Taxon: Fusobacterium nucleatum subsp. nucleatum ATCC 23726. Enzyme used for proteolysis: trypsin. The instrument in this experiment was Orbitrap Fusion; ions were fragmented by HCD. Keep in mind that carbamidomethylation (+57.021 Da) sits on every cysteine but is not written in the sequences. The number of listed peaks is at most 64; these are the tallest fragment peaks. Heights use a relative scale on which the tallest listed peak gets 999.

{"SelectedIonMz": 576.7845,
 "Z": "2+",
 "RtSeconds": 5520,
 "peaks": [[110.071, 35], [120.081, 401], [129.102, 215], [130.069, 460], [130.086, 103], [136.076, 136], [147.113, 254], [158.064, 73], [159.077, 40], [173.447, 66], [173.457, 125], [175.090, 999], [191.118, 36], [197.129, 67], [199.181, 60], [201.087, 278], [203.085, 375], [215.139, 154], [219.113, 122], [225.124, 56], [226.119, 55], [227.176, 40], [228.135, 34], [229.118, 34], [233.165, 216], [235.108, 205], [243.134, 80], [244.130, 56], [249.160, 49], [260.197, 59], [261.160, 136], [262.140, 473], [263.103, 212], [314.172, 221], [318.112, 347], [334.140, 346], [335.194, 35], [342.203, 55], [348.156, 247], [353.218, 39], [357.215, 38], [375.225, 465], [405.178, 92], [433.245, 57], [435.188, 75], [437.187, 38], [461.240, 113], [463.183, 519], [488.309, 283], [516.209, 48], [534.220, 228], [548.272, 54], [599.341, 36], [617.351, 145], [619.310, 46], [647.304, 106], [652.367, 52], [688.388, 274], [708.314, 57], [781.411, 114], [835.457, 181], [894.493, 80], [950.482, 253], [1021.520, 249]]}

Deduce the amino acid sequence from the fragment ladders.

With m/z 576.7845 and charge 2+, the precursor has a neutral mass of 1151.554 Da.

Reading the y ions from the C-terminus, with water plus a proton (19.018) as the start:
y1 147.113: +128.095 = K
y2 262.140: +115.027 = D
y3 375.225: +113.085 = L/I
y4 488.309: +113.084 = L/I
y5 617.351: +129.042 = E
y6 688.388: +71.037 = A
y7 835.457: +147.069 = F
y8 950.482: +115.025 = D
y9 1021.520: +71.038 = A
The whole peptide (MH+) lies 131.04 above the last y ion, matching M

The b-ion series, read from the N-terminus, with a start of 1.007 (one proton):
b2 203.085: +202.078 = perhaps A + M, or D + S, or T + T (order unknown)
b3 318.112: +115.027 = D

The matching peptide is MADFAEIIDK; 1151.553 Da is its calculated mass. The steps do not tell L from I, so the letters chosen there are not shown by the ladders.

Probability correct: 0.99
Labelled peaks: 147.11 -> y1 | 262.14 -> y2 | 375.23 -> y3 | 488.31 -> y4 | 617.35 -> y5 | 688.39 -> y6 | 835.46 -> y7 | 950.48 -> y8 | 1021.52 -> y9 | 203.09 -> b2 | 318.11 -> b3 | 129.10 -> y1-H2O | 130.09 -> y1-NH3 | 244.13 -> y2-H2O | 357.22 -> y3-H2O | 599.34 -> y5-H2O | 175.09 -> a2 | 191.12 -> int FA-CO | 199.18 -> int II-CO | 201.09 -> int AE | 215.14 -> int EI-CO | 219.11 -> int FA | 225.12 -> int EI-H2O | 227.18 -> int II | 229.12 -> int ID | 235.11 -> int DF-CO | 243.13 -> int EI | 263.10 -> int DF | 314.17 -> int AEI | 334.14 -> int ADF | 342.20 -> int IID | 348.16 -> int FAE | 405.18 -> int ADFA | 461.24 -> int FAEI | 463.18 -> int DFAE | 120.08 -> Imm-F